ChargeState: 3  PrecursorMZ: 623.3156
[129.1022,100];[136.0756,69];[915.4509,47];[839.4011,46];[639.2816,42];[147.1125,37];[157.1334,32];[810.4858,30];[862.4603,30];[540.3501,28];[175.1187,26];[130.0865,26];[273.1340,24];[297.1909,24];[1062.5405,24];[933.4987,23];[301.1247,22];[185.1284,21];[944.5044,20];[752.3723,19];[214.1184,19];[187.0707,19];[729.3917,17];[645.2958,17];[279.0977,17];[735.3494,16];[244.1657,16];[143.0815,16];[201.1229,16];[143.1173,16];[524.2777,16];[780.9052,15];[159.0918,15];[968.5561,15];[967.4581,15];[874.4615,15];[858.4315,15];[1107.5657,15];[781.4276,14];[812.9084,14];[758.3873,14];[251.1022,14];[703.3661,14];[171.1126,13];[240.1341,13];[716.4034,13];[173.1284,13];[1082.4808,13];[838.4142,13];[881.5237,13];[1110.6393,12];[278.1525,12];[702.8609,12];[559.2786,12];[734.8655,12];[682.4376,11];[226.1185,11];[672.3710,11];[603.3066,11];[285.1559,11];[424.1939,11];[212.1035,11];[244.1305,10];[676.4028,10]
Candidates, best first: {"SGVGVSSM(+15.99)GVM(+15.99)KPDLIMK": "90%"}
Modifications: oxidation on M8 and oxidation on M11
Calculated monoisotopic mass: 1866.9253 Da
Precursor mass error: -0.2 ppm
Explained intensity: 20%
Bond coverage: 6 of 17
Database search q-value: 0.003
Protein match: V-type proton ATPase proteolipid subunit (PANT1444_LOCUS14458, A0A7S0EZ97)
Residues whose order the peaks leave open: S1-G2, G4-V5, S6-K12, P13-I16
Explained peaks:
129.1022: y1-H2O
130.0865: y1-NH3
147.1125: y1
226.1185: b3-H2O
244.1305: b3
278.1525: y2
716.4034: y6
734.8655: y13^2
812.9084: y15^2
862.4603: y16^2

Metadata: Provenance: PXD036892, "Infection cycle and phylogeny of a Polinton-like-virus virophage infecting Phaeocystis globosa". Conditions of this sample: method: Q Exactive HF. Digest: trypsin. Method used for fragmentation: HCD.